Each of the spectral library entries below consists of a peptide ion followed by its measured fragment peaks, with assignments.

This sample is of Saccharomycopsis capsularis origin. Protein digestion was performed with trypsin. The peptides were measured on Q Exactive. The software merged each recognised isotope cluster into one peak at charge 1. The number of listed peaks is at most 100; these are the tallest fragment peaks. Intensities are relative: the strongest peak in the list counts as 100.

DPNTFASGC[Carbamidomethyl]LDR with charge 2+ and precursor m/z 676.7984
MZ=101.071|INT=3.62 MZ=102.055|INT=6.89
MZ=110.070|INT=2.16 MZ=112.087|INT=2.09(imm(R-NH3))
MZ=115.086|INT=6.13 MZ=116.070|INT=5.84
MZ=116.902|INT=2.10 MZ=120.081|INT=42.24(imm(F))
MZ=121.222|INT=2.15 MZ=124.112|INT=2.67
MZ=124.623|INT=2.44 MZ=125.071|INT=2.59
MZ=129.065|INT=6.64 MZ=129.102|INT=12.60
MZ=130.086|INT=5.01 MZ=131.060|INT=5.01
MZ=131.118|INT=2.68 MZ=136.075|INT=16.28
MZ=141.102|INT=5.82 MZ=143.082|INT=4.46
MZ=147.112|INT=11.48 MZ=157.097|INT=6.23
MZ=159.076|INT=4.34(internal AS) MZ=167.082|INT=6.39
MZ=168.066|INT=3.64 MZ=169.097|INT=17.30
MZ=171.076|INT=10.94 MZ=173.093|INT=2.94
MZ=175.118|INT=48.41(y1+) MZ=185.092|INT=28.05(a2+)
MZ=187.071|INT=4.07 MZ=187.107|INT=2.92
MZ=188.102|INT=2.80(internal NT-CO) MZ=195.076|INT=7.54(b2-H2O+)
MZ=198.088|INT=3.40(internal NT-H2O) MZ=199.071|INT=2.53
MZ=201.122|INT=3.89 MZ=203.101|INT=19.80
MZ=212.102|INT=30.79(internal PN) MZ=213.087|INT=22.85(b2+)
MZ=215.102|INT=8.69 MZ=215.138|INT=3.61
MZ=216.098|INT=11.65(internal NT) MZ=218.059|INT=2.98(internal GC[Carbamidomethyl])
MZ=219.113|INT=5.58(internal FA) MZ=221.127|INT=7.57(internal TF-CO)
MZ=231.095|INT=25.51 MZ=233.164|INT=6.48
MZ=240.134|INT=3.87 MZ=242.149|INT=4.53
MZ=243.134|INT=6.16 MZ=249.123|INT=6.06(internal TF)
MZ=261.159|INT=12.10 MZ=288.202|INT=6.20
MZ=290.146|INT=4.96(y2+) MZ=292.092|INT=9.97
MZ=295.139|INT=13.31(internal PNT-H2O) MZ=310.102|INT=5.75(b3-NH3+)
MZ=313.150|INT=10.00(internal PNT) MZ=315.173|INT=8.38
MZ=327.130|INT=11.78(b3+) MZ=327.165|INT=8.04
MZ=345.177|INT=29.42 MZ=350.074|INT=37.01
MZ=365.141|INT=4.94 MZ=383.153|INT=11.65
MZ=390.199|INT=7.88 MZ=393.140|INT=3.44
MZ=400.183|INT=3.13(a4+) MZ=405.111|INT=3.35
MZ=410.165|INT=21.84(b4-H2O+) MZ=416.213|INT=7.29
MZ=428.175|INT=17.82(b4+) MZ=444.196|INT=2.73
MZ=458.200|INT=2.55 MZ=463.623|INT=2.40
MZ=475.226|INT=6.00 MZ=487.251|INT=38.87
MZ=512.209|INT=4.19 MZ=529.237|INT=6.77
MZ=557.233|INT=4.26(b5-H2O+) MZ=561.742|INT=3.29(y10-H2O++)
MZ=590.284|INT=8.41 MZ=610.771|INT=9.28(y11-NH3++)
MZ=619.274|INT=2.73(y11++) MZ=620.277|INT=19.36(y5+)
MZ=707.310|INT=56.54(y6+) MZ=745.867|INT=2.55
MZ=778.347|INT=100.00(y7+) MZ=832.430|INT=3.54
MZ=873.459|INT=3.37 MZ=908.371|INT=4.07
MZ=925.412|INT=68.65(y8+) MZ=947.430|INT=6.60
MZ=1008.431|INT=4.52 MZ=1020.121|INT=2.66
MZ=1026.462|INT=23.61(y9+) MZ=1123.475|INT=3.97(y10-NH3+)
MZ=1140.499|INT=9.08(y10+) MZ=1316.548|INT=8.66
Estimated probability: 0.99

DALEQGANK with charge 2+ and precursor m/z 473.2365
MZ=101.071|INT=5.06(imm(Q)) MZ=102.055|INT=11.09(imm(E))
MZ=102.128|INT=15.75 MZ=122.096|INT=9.09
MZ=124.076|INT=4.33 MZ=129.102|INT=42.90(y1-H2O+)
MZ=130.086|INT=6.77(y1-NH3+) MZ=139.086|INT=7.81
MZ=141.066|INT=14.72 MZ=144.081|INT=3.69
MZ=144.102|INT=5.96 MZ=146.060|INT=6.56
MZ=147.113|INT=12.45(y1+) MZ=153.065|INT=6.88
MZ=159.076|INT=80.62(a2+) MZ=167.118|INT=5.83
MZ=177.638|INT=3.29 MZ=185.129|INT=3.42
MZ=185.166|INT=2.88 MZ=187.071|INT=53.66(b2+)
MZ=188.070|INT=100.00 MZ=188.729|INT=3.07
MZ=189.086|INT=50.98 MZ=191.080|INT=5.34
MZ=205.097|INT=30.66 MZ=209.091|INT=5.50
MZ=211.109|INT=3.10 MZ=212.102|INT=3.57
MZ=212.199|INT=3.14 MZ=215.138|INT=18.48
MZ=220.065|INT=3.25 MZ=226.118|INT=19.98
MZ=240.098|INT=9.08 MZ=243.134|INT=15.93
MZ=244.126|INT=5.92(y2-NH3+) MZ=254.149|INT=3.78
MZ=261.155|INT=22.92(y2+) MZ=271.140|INT=4.03
MZ=297.118|INT=13.05 MZ=300.155|INT=12.39(b3+)
MZ=314.050|INT=3.42 MZ=323.134|INT=4.02
MZ=332.190|INT=4.02(y3+) MZ=332.351|INT=3.34
MZ=332.518|INT=3.20 MZ=336.124|INT=3.31
MZ=360.139|INT=3.92 MZ=368.154|INT=3.09
MZ=380.180|INT=8.76 MZ=389.214|INT=23.57(y4+)
MZ=423.982|INT=3.08 MZ=438.843|INT=3.23
MZ=454.214|INT=3.22 MZ=499.262|INT=8.25
MZ=500.244|INT=29.47(y5-NH3+) MZ=517.269|INT=16.67(y5+)
MZ=605.311|INT=4.14 MZ=611.273|INT=3.94
MZ=628.299|INT=10.53(y6-H2O+) MZ=631.300|INT=3.52
MZ=646.313|INT=33.20(y6+) MZ=759.394|INT=14.56(y7+)
MZ=944.656|INT=6.12
Estimated probability: 0.99

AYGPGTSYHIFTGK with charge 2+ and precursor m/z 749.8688
MZ=108.448|INT=3.35 MZ=110.071|INT=22.55(imm(H))
MZ=120.080|INT=14.28(imm(F)) MZ=127.086|INT=24.82(internal GP-CO)
MZ=129.101|INT=50.88(y1-H2O+) MZ=130.085|INT=17.25(y1-NH3+)
MZ=136.074|INT=100.00(imm(Y)) MZ=147.111|INT=21.30(y1+)
MZ=155.080|INT=29.49(internal GP) MZ=159.075|INT=5.97(internal GT)
MZ=169.096|INT=4.69 MZ=173.127|INT=14.51
MZ=175.119|INT=4.67 MZ=183.112|INT=4.92
MZ=184.783|INT=3.60 MZ=186.122|INT=4.19(y2-H2O+)
MZ=187.107|INT=5.45(y2-NH3+) MZ=194.091|INT=6.72
MZ=201.122|INT=14.33 MZ=204.132|INT=56.54(y2+)
MZ=207.111|INT=77.44(a2+) MZ=209.547|INT=3.39
MZ=212.101|INT=7.28(internal GPG) MZ=223.154|INT=9.39
MZ=228.133|INT=4.46 MZ=235.105|INT=25.32(b2+)
MZ=238.117|INT=5.61(internal PGT-H2O) MZ=244.163|INT=4.17
MZ=245.185|INT=9.61 MZ=249.158|INT=3.97
MZ=256.128|INT=7.12(internal PGT) MZ=260.195|INT=9.31
MZ=261.155|INT=4.19(internal IF) MZ=270.143|INT=19.06
MZ=292.128|INT=12.05(b3+) MZ=305.179|INT=42.92(y3+)
MZ=313.149|INT=4.30(internal GPGT) MZ=355.158|INT=3.78
MZ=388.162|INT=6.31 MZ=434.237|INT=5.42(y4-H2O+)
MZ=452.245|INT=52.44(y4+) MZ=476.745|INT=4.86(y8++)
MZ=501.247|INT=3.96 MZ=546.774|INT=4.38(y10-H2O++)
MZ=555.775|INT=4.24(y10++) MZ=565.330|INT=18.74(y5+)
MZ=602.293|INT=5.23 MZ=615.293|INT=8.67
MZ=623.804|INT=9.92(y12-H2O++) MZ=682.286|INT=4.06
MZ=702.388|INT=23.74(y6+) MZ=814.377|INT=6.59
MZ=865.448|INT=20.83(y7+) MZ=952.474|INT=22.58(y8+)
MZ=1004.453|INT=6.38 MZ=1053.522|INT=10.19(y9+)
MZ=1109.513|INT=7.09 MZ=1110.537|INT=42.48(y10+)
MZ=1159.410|INT=3.88 MZ=1189.587|INT=21.66(y11-H2O+)
MZ=1207.594|INT=70.75(y11+) MZ=1246.597|INT=4.45(y12-H2O+)
MZ=1264.597|INT=15.21 MZ=1264.615|INT=54.59(y12+)
MZ=1420.696|INT=4.11 MZ=1497.797|INT=76.90
Estimated probability: 0.99

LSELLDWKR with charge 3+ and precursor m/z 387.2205
MZ=102.055|INT=8.11(imm(E)) MZ=110.071|INT=1.94
MZ=112.087|INT=2.53(imm(R-NH3)) MZ=116.070|INT=2.71
MZ=120.081|INT=13.11 MZ=125.107|INT=5.32
MZ=126.055|INT=12.54 MZ=128.106|INT=1.42
MZ=129.065|INT=1.34 MZ=129.102|INT=25.29
MZ=130.065|INT=4.35 MZ=130.086|INT=7.76
MZ=130.096|INT=1.88 MZ=132.080|INT=4.89
MZ=136.075|INT=11.54 MZ=138.091|INT=1.37
MZ=141.065|INT=2.26 MZ=143.117|INT=6.83
MZ=144.065|INT=2.24 MZ=144.080|INT=3.21
MZ=147.112|INT=8.24 MZ=154.049|INT=18.62
MZ=155.117|INT=5.00 MZ=157.109|INT=1.30(y1-H2O+)
MZ=158.060|INT=4.29 MZ=158.092|INT=4.44(y1-NH3+)
MZ=159.091|INT=20.84(imm(W)) MZ=167.055|INT=2.38
MZ=167.081|INT=5.88 MZ=170.060|INT=10.32
MZ=170.117|INT=1.35 MZ=171.076|INT=15.00
MZ=172.060|INT=2.90 MZ=173.128|INT=21.95(a2+)
MZ=175.118|INT=60.40(y1+) MZ=183.113|INT=6.16(b2-H2O+)
MZ=183.148|INT=3.35 MZ=187.107|INT=1.47
MZ=189.086|INT=55.13(internal SE-CO) MZ=197.128|INT=8.17
MZ=199.071|INT=3.93(internal SE-H2O) MZ=199.179|INT=16.00(internal LL-CO)
MZ=201.122|INT=13.09(b2+) MZ=204.135|INT=2.69
MZ=211.145|INT=1.12 MZ=215.138|INT=21.84(internal EL-CO)
MZ=217.081|INT=87.79(internal SE) MZ=222.638|INT=2.37
MZ=225.123|INT=3.89(internal EL-H2O) MZ=227.175|INT=5.52(internal LL)
MZ=229.118|INT=4.64(internal LD) MZ=229.154|INT=1.05
MZ=236.637|INT=7.06(y3-NH3++) MZ=243.133|INT=6.80(internal EL)
MZ=245.150|INT=20.24(y3++) MZ=249.158|INT=2.13
MZ=286.187|INT=4.85(y2-NH3+) MZ=298.153|INT=4.00
MZ=299.060|INT=2.37 MZ=303.213|INT=16.15(y2+)
MZ=312.154|INT=7.01(b3-H2O+) MZ=315.179|INT=2.32(internal WK)
MZ=326.230|INT=3.12 MZ=330.165|INT=21.42(b3+)
MZ=342.202|INT=5.80(internal LLD) MZ=349.188|INT=5.76
MZ=355.069|INT=2.06 MZ=367.196|INT=3.23
MZ=369.213|INT=2.16 MZ=415.251|INT=1.01
MZ=471.262|INT=14.51(y7-H2O++) MZ=480.267|INT=1.10(y7++)
MZ=489.291|INT=76.03(y3+) MZ=494.295|INT=1.84
MZ=498.264|INT=1.54 MZ=563.269|INT=1.41
MZ=577.367|INT=1.49 MZ=586.305|INT=2.08(y4-H2O+)
MZ=587.290|INT=4.50(y4-NH3+) MZ=604.317|INT=94.58(y4+)
MZ=674.411|INT=2.13 MZ=676.383|INT=4.95
MZ=700.372|INT=3.18(y5-NH3+) MZ=717.402|INT=100.00(y5+)
MZ=773.453|INT=7.44 MZ=813.462|INT=1.10(y6-NH3+)
MZ=830.485|INT=65.53(y6+) MZ=959.522|INT=1.19(y7+)
MZ=1046.559|INT=14.28(y8+)
Estimated probability: 0.99

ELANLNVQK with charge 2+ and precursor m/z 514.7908
MZ=101.071|INT=5.01(imm(Q)) MZ=102.055|INT=12.85(a1+)
MZ=110.071|INT=8.97 MZ=113.071|INT=3.39
MZ=113.257|INT=2.70 MZ=113.896|INT=2.69
MZ=115.086|INT=3.87 MZ=120.081|INT=16.43
MZ=129.065|INT=17.41 MZ=129.102|INT=29.00(y1-H2O+)
MZ=130.086|INT=29.20(y1-NH3+) MZ=141.065|INT=15.34
MZ=141.101|INT=3.15 MZ=147.112|INT=32.79(y1+)
MZ=157.133|INT=7.52 MZ=169.060|INT=3.23
MZ=170.083|INT=3.07 MZ=170.116|INT=4.61
MZ=174.631|INT=3.32 MZ=183.112|INT=4.16
MZ=185.164|INT=12.56 MZ=186.086|INT=28.27(internal AN)
MZ=186.122|INT=4.92 MZ=197.128|INT=63.18
MZ=200.139|INT=6.67(internal NL-CO) MZ=211.107|INT=5.76
MZ=213.158|INT=4.46 MZ=215.138|INT=100.00(a2+)
MZ=225.122|INT=17.40(b2-H2O+) MZ=228.134|INT=26.44(internal NL)
MZ=234.124|INT=8.04 MZ=239.149|INT=4.16
MZ=240.134|INT=8.35 MZ=243.133|INT=14.59(b2+)
MZ=257.159|INT=12.70(y2-H2O+) MZ=258.144|INT=33.01(y2-NH3+)
MZ=268.165|INT=8.23 MZ=275.170|INT=23.68(y2+)
MZ=296.159|INT=4.64(b3-H2O+) MZ=299.170|INT=3.35(internal LAN)
MZ=342.177|INT=9.49(internal NLN) MZ=351.165|INT=6.49
MZ=353.006|INT=3.51 MZ=353.214|INT=4.06
MZ=365.180|INT=14.21 MZ=374.238|INT=16.24(y3+)
MZ=383.204|INT=2.91 MZ=396.182|INT=7.87
MZ=410.202|INT=8.13(b4-H2O+) MZ=413.210|INT=3.60(internal ANLN)
MZ=441.245|INT=7.43(internal NLNV) MZ=471.254|INT=5.29(y4-NH3+)
MZ=488.281|INT=34.64(y4+) MZ=512.281|INT=3.80
MZ=523.282|INT=9.80(b5-H2O+) MZ=531.347|INT=18.18
MZ=601.362|INT=24.72(y5+) MZ=614.260|INT=3.53
MZ=644.423|INT=4.50 MZ=698.374|INT=7.60(y6-NH3+)
MZ=715.405|INT=20.23(y6+) MZ=716.395|INT=4.41
MZ=724.598|INT=3.84 MZ=769.411|INT=4.45(y7-NH3+)
MZ=786.443|INT=44.17(y7+) MZ=905.614|INT=3.87
MZ=946.233|INT=3.62
Estimated probability: 0.99